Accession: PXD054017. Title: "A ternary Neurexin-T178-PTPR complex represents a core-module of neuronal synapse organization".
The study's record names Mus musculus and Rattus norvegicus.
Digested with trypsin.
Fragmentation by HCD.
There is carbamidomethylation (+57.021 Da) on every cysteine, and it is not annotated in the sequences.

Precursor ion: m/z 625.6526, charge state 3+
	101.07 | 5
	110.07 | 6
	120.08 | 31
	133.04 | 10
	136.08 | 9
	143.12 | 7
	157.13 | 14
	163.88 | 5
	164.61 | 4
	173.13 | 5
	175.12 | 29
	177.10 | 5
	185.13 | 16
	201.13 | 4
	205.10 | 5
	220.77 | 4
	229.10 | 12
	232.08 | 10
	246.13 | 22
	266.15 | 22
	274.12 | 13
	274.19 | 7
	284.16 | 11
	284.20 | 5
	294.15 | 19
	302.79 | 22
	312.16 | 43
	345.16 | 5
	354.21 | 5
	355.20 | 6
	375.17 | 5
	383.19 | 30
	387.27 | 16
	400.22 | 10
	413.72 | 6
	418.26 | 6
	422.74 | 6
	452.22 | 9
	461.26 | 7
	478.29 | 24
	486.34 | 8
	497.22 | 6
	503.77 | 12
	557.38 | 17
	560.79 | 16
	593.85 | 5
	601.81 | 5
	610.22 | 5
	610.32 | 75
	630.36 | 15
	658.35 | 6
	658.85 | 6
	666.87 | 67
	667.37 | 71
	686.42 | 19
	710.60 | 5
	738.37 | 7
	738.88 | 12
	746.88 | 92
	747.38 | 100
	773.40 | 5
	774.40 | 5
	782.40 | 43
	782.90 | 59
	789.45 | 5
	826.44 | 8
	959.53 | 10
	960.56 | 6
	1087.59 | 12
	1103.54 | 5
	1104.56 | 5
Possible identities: {"[-17.0265]-QSLACIVNYHLDRFR": 0.99}
Modifications: cyclisation to pyroglutamate on the N-terminus
Molecular formula: C83H127N25O23S
Theoretical neutral mass: 1873.9257 Da
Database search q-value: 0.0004
Precursor neutral mass: 1873.936 Da
Residues whose order the peaks leave open: Q1-L3, Y9-D12, R13-F14
Labelled peaks: 101.07 (imm Q) | 110.07 (imm H) | 120.08 (imm F) | 133.04 (imm C(cam)) | 136.08 (imm Y) | 157.13 (internal-LA-CO) | 173.13 (internal-SL-CO) | 175.12 (y1) | 185.13 (internal-LA) | 201.13 (internal-SL) | 232.08 (internal-AC) | 246.13 (internal-CI-CO) | 274.12 (internal-CI) | 284.16 (a3) | 294.15 (b3-H2O) | 312.16 (b3) | 345.16 (internal-LAC) | 355.20 (a4) | 383.19 (b4) | 413.72 (y6-NH3(2+)) | 461.26 (y3-NH3) | 478.29 (y3) | 503.77 (y7(2+)) | 560.79 (y8(2+)) | 601.81 (y9-NH3(2+)) | 610.32 (y9(2+)) | 658.35 (y10-NH3(2+)) | 658.85 (y10-NH3(2+) 13C) | 666.87 (y10(2+)) | 667.37 (y10(2+) 13C) | 738.37 (y11-NH3(2+)) | 738.88 (y11-NH3(2+) 13C) | 746.88 (y11(2+)) | 747.38 (y11(2+) 13C) | 773.40 (y12-H2O(2+)) | 782.40 (y12(2+)) | 782.90 (y12(2+) 13C) | 826.44 (y6-NH3) | 1103.54 (y8-NH3)